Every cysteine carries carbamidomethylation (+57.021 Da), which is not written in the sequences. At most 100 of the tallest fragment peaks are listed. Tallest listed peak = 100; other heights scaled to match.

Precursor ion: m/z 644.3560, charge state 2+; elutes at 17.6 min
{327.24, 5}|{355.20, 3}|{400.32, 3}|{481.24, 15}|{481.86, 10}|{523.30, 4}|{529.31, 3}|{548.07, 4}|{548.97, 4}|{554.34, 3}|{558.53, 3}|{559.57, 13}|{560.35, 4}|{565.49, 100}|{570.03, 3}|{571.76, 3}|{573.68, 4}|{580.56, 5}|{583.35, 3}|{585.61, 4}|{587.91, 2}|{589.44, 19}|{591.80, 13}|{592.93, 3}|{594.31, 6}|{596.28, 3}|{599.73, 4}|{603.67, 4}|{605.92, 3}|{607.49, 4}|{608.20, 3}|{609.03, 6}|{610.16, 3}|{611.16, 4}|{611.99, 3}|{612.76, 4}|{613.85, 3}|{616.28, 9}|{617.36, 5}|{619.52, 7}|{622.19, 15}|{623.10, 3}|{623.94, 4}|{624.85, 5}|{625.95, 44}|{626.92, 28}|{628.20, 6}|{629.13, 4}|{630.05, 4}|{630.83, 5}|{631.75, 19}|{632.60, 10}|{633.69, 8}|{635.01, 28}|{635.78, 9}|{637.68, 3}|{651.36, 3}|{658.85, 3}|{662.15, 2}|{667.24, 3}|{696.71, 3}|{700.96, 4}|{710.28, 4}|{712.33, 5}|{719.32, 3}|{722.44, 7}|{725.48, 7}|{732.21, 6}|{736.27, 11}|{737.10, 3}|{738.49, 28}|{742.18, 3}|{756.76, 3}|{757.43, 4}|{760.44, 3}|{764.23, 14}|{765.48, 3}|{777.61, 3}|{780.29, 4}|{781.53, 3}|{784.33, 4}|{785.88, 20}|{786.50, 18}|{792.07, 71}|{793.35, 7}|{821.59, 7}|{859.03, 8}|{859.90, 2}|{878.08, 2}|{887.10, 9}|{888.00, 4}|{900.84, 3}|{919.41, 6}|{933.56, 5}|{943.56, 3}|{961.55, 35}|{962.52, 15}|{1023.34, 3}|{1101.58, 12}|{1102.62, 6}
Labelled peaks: 355.20 (y4); 523.30 (y6); 651.36 (y7); 722.44 (y8); 961.55 (y11); 481.24 (y11 2+); 565.49 (y13 2+); 327.24 (b4); 933.56 (b11); 1101.58 (b13); 962.52 (y11 isotope); 1102.62 (b13 isotope)
Candidates:
  SAPAPAAAKPAPAPA (confidence 99%)
Mods: none
Matched intensity: 24%
Bonds covered: 7 of 14
Organism: Chlamydomonas reinhardtii
Peptide ends: one end was not made by the enzyme
Residues whose order the peaks leave open: S1-A2, P3-A4, P5-A7, P10-A11, P12-A13, P14-A15

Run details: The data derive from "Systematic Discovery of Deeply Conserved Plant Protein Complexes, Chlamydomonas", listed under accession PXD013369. organism=Chlamydomonas reinhardtii. Experimental condition: run type: fraction series; material: whole cells; fraction: 50. Digestion: trypsin. Fragmentation | CID. MS2 resolution: low (0.5 m/z tolerance).